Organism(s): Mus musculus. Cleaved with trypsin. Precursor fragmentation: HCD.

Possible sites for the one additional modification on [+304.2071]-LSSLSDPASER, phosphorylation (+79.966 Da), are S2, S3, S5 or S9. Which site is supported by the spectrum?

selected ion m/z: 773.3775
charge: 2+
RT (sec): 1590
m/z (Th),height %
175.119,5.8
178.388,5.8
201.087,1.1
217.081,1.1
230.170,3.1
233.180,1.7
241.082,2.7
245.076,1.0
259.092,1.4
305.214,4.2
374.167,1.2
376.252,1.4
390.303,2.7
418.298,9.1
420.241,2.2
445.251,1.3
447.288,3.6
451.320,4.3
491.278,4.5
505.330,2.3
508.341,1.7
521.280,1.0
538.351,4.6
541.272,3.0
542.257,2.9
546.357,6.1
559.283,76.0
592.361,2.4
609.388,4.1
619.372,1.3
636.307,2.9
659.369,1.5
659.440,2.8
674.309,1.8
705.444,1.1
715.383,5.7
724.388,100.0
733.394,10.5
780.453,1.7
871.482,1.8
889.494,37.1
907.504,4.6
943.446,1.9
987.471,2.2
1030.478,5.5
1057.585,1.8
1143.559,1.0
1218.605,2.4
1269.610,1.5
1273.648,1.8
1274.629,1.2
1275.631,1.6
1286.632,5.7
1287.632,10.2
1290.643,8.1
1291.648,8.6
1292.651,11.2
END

Localized to S5: [+304.2071]-LSSLS[+79.9663]DPASER. Ion(s) b3 at 592.361 and b4 at 705.444: match for S5, no match for S3. Take b2 at 505.330, b3 at 592.361 and b4 at 705.444: this evidence fits S5 and not S2. For y5 at 559.283, y6 at 674.309 and b6 at 987.471, S5 gives a match and placement on S9 gives none.

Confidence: near certain, 99%
Peaks accounted for:
y1	175.119
int. SE	217.081
whole tag	305.214
y3-NH3	374.167
a1	390.303
b1	418.298
b2	505.330
y5-H2O	541.272
y5-NH3	542.257
y5	559.283
b3	592.361
y6	674.309
b4	705.444
precursor-H3PO4²⁺	724.388
b6-H3PO4	889.494
y9-H3PO4	943.446
b6	987.471
y10-H3PO4	1030.478
b8-H3PO4	1057.585
b10-H3PO4	1273.648